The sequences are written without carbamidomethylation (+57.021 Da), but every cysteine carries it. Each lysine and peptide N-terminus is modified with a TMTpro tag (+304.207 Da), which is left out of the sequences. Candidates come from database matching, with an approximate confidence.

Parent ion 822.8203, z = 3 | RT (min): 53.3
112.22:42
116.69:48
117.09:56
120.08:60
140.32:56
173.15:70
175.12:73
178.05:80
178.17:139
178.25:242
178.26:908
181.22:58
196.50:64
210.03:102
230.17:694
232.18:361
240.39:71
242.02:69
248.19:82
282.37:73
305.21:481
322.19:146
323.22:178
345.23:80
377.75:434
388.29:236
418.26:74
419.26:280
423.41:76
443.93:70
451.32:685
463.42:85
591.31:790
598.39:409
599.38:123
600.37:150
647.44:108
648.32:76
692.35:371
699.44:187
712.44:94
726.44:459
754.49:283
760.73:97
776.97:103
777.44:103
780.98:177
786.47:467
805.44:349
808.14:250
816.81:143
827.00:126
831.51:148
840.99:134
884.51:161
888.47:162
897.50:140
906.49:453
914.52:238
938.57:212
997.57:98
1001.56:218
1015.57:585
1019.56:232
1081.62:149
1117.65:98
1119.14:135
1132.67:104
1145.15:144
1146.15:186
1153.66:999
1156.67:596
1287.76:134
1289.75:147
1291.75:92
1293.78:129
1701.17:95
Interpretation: NGDTITIKTQSTFK
How sure: confident, 99%
Competing matches: none found
Matched intensity: 47%
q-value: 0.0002
Protein: Fatty acid-binding protein, heart (Fabp3, P11404)
Location: 46-59
Neutral mass: 2465.439 Da
Order not fixed by the main ion series: G2-D3
What each peak is: y1 451.32, y2 598.39, y3 699.44, y4 786.47, y5 914.52, y6 1015.57, y8++ 780.98, y9++ 831.51, y11++ 938.57, b1 419.26, b3 591.31, b4 692.35, b5 805.44, b6 906.49, b7 1019.56, b8++ 726.44, b9++ 776.97, b10++ 840.99, b11++ 884.51, y5-NH3 897.50, y6-H2O 997.57, b6-H2O 888.47, b7-H2O 1001.56, a5 777.44, parent-H2O+++ 816.81, internal TIK 647.44, imm(F) 120.08, intact tag 305.21

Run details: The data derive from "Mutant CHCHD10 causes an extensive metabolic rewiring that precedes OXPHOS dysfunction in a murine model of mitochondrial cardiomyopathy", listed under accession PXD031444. Source organism: Mus musculus. Sample details: material: heart. Protein cleavage by trypsin. How were the spectra acquired? On Orbitrap Fusion Lumos, using HCD.